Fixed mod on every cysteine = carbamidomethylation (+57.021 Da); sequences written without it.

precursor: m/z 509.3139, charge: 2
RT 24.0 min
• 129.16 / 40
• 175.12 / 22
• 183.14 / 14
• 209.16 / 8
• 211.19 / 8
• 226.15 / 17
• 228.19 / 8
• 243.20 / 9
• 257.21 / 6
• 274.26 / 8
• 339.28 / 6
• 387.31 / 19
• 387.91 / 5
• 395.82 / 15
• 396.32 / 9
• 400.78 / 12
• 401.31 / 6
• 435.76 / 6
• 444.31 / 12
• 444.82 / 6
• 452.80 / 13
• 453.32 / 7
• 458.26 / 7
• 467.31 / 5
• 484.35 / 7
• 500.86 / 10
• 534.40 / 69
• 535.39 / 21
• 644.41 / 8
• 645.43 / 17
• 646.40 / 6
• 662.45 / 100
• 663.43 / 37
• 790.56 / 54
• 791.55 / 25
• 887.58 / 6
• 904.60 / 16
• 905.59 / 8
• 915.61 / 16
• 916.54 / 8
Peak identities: y_1 = 175.12, y_2 = 274.26, y_3 = 387.31, y_4 = 534.40, y_5 = 662.45, y_6 = 790.56, y_6^2 = 395.82, y_7 = 904.60, y_7^2 = 452.80, b_2 = 228.19, b_4 = 484.35, y_2-17 = 257.21, y_5-18 = 644.41, y_5-17 = 645.43, y_7-17 = 887.58, b_2-17 = 211.19, b_3-17 = 339.28, b_4-17 = 467.31, y_4+i = 535.39, y_5-17+i = 646.40, y_5+i = 663.43, y_6+i = 791.55, y_7+i = 905.59
Interpretation: LNKQFLVR (confidence 99%)
Precursor error: +0.1 ppm | Explained intensity: 71% | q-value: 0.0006 | From protein: Small ribosomal subunit protein uS3c (rps3, Q08365) | Protein positions: 298-305 | Order taken from the database: none

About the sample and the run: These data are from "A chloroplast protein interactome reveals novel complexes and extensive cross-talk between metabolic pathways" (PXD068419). The sample comes from Chlamydomonas reinhardtii. Sample conditions: material: cells; genotype: expressing Venus-3xFLAG-tagged chloroplast protein; treatment: anti-FLAG affinity purification; medium: TP medium, air bubbling, 150 umol photons m-2 s-1 light; extract: FLAG pull-down eluate, in-gel tryptic digest. Peptides were produced with trypsin as the protease. The mass spectrometer used for acquisition was Orbitrap Fusion Lumos. The fragment scans are low resolution (about ±0.5 m/z).